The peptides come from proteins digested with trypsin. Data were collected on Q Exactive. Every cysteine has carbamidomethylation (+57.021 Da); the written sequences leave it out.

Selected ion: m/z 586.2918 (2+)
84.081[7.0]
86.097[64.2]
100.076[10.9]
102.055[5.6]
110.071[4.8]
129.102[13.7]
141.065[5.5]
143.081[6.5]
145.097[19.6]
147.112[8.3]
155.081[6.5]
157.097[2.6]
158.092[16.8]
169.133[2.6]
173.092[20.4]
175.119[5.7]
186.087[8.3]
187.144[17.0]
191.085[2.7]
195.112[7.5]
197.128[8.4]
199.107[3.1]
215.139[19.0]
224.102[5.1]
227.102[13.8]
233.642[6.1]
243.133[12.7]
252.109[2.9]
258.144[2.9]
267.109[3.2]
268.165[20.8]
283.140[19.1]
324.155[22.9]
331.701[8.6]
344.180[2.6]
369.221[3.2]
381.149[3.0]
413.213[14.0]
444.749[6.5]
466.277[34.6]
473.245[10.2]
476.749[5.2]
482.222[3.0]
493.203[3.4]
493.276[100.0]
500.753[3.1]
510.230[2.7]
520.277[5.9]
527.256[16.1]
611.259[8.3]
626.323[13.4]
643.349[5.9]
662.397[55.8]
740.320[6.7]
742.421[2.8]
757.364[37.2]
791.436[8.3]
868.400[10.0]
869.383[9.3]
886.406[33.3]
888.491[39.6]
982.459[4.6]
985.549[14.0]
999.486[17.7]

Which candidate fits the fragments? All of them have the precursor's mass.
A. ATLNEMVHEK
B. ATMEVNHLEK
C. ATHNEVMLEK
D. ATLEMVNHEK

D, i.e. ATLEMVNHEK. For the b and y ions, the match counts are 5 for A, 3 for B, 4 for C and 8 for D.

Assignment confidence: confident
Fragment assignments:
mz,ion
147.112,y1
413.213,y3
527.256,y4
626.323,y5
757.364,y6
886.406,y7
999.486,y8
173.092,b2
129.102,y1-H2O
258.144,y2-H2O
510.230,y4-NH3
868.400,y7-H2O
869.383,y7-NH3
982.459,y8-NH3
155.081,b2-H2O
268.165,b3-H2O
145.097,a2
344.180,int(TLE)
381.149,int(NHE)
84.081,imm K-NH3
86.097,imm L/I
102.055,imm E
110.071,imm H
Probable co-eluting peptide: NAPPEPVPPPR [z=2] - y1 175.119, b2 186.087, b3 283.140, y3 369.221, y4 466.277, y6 662.397, y7 791.436, y8 888.491, y9 985.549